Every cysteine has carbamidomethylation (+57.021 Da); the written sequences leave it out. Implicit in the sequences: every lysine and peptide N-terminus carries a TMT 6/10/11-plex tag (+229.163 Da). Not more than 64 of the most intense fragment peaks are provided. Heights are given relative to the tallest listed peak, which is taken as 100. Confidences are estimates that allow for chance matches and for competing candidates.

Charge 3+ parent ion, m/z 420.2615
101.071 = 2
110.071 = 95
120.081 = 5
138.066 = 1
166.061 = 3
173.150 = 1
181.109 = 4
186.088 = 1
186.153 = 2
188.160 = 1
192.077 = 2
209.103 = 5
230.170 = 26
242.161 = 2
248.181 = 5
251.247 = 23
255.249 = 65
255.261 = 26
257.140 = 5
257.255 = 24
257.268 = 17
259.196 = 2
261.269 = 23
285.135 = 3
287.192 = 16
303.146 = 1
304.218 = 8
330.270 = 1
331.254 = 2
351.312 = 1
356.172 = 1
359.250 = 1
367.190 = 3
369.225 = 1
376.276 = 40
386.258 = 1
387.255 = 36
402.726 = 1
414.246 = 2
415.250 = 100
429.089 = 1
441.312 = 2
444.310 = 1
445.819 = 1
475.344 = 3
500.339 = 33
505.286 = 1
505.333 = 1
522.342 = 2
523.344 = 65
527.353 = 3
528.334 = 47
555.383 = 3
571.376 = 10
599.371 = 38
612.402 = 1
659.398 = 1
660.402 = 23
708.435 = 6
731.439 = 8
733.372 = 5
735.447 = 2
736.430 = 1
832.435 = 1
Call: GQIAHFK
ID confidence: almost certain
Molecular formula: C53[13C]8H97N13[15N]2O13 | Calculated mass: 1257.7599 Da | Mass error: +2.2 ppm | Explained intensity: 70% | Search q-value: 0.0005 | Protein's organism: Cyprinodon variegatus
Annotation:
101.071 = 2 [immonium Q]
110.071 = 95 [immonium H]
120.081 = 5 [immonium F]
138.066 = 1 [n/a]
166.061 = 3 [n/a]
173.150 = 1 [n/a]
181.109 = 4 [internal AH-CO]
186.088 = 1 [n/a]
186.153 = 2 [n/a]
188.160 = 1 [n/a]
192.077 = 2 [n/a]
209.103 = 5 [internal AH]
230.170 = 26 [whole tag]
242.161 = 2 [n/a]
248.181 = 5 [n/a]
251.247 = 23 [n/a]
255.249 = 65 [n/a]
255.261 = 26 [n/a]
257.140 = 5 [internal HF-CO]
257.255 = 24 [n/a]
257.268 = 17 [n/a]
259.196 = 2 [a1+]
261.269 = 23 [n/a]
285.135 = 3 [internal HF]
287.192 = 16 [b1+]
303.146 = 1 [n/a]
304.218 = 8 [n/a]
330.270 = 1 [n/a]
331.254 = 2 [n/a]
351.312 = 1 [n/a]
356.172 = 1 [internal AHF]
359.250 = 1 [y1-NH3+]
367.190 = 3 [n/a]
369.225 = 1 [n/a]
376.276 = 40 [y1+]
386.258 = 1 [n/a]
387.255 = 36 [a2+]
402.726 = 1 [n/a]
414.246 = 2 [n/a]
415.250 = 100 [b2+]
429.089 = 1 [n/a]
441.312 = 2 [n/a]
444.310 = 1 [n/a]
445.819 = 1 [n/a]
475.344 = 3 [n/a]
500.339 = 33 [a3+]
505.286 = 1 [n/a]
505.333 = 1 [y2-H2O+]
522.342 = 2 [n/a]
523.344 = 65 [y2+]
527.353 = 3 [n/a]
528.334 = 47 [b3+]
555.383 = 3 [n/a]
571.376 = 10 [a4+]
599.371 = 38 [b4+]
612.402 = 1 [n/a]
659.398 = 1 [n/a]
660.402 = 23 [y3+]
708.435 = 6 [a5+]
731.439 = 8 [y4+]
733.372 = 5 [n/a]
735.447 = 2 [n/a]
736.430 = 1 [b5+]
832.435 = 1 [n/a]

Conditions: The sample was obtained from Cyprinodon variegatus. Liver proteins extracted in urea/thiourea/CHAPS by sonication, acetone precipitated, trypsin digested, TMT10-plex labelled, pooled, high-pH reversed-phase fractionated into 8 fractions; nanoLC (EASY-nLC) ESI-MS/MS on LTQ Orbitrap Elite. The sample: run type: fraction series; material: liver; sex: male; TMT mix: 5 ethinyl estradiol 100 ng/L pools and 5 solvent control (DMSO) pools; time: 7 days exposure. Digestion: trypsin. Which instrument? LTQ Orbitrap Elite.